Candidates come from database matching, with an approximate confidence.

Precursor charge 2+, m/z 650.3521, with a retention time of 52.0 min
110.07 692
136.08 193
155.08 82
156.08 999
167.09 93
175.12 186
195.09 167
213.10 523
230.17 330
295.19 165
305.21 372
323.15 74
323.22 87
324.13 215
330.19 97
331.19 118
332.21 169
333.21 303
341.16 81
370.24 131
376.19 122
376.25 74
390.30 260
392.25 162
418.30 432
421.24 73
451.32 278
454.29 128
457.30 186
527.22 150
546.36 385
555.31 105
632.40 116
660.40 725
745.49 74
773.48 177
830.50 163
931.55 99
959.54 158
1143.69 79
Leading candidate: [+304.2071]-IQNIGEQGH (confidence 99%)
Calculated monoisotopic mass: 1298.6904 Da
Matched intensity: 65%
Protein's organism: Mus musculus
Precursor neutral mass: 1298.690 Da
Cleavage: one end was not made by the enzyme
Stretches of unproven order: none
Assignments: {"110.07": "immonium H", "156.08": "y1", "195.09": "y2-H2O", "213.10": "y2", "305.21": "whole tag", "323.15": "y3-H2O", "324.13": "y3-NH3", "341.16": "y3", "390.30": "a1", "418.30": "b1", "527.22": "y5", "546.36": "b2", "632.40": "a3", "660.40": "b3", "745.49": "a4", "773.48": "b4", "830.50": "b5", "931.55": "a6", "959.54": "b6"}

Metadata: The sample analysed here came from Mus musculus. Sample conditions: material: chondrocytes; extract: total protein (unenriched); fraction: 10. Proteins were subjected to digestion with trypsin. Source instrument: Orbitrap Fusion Lumos.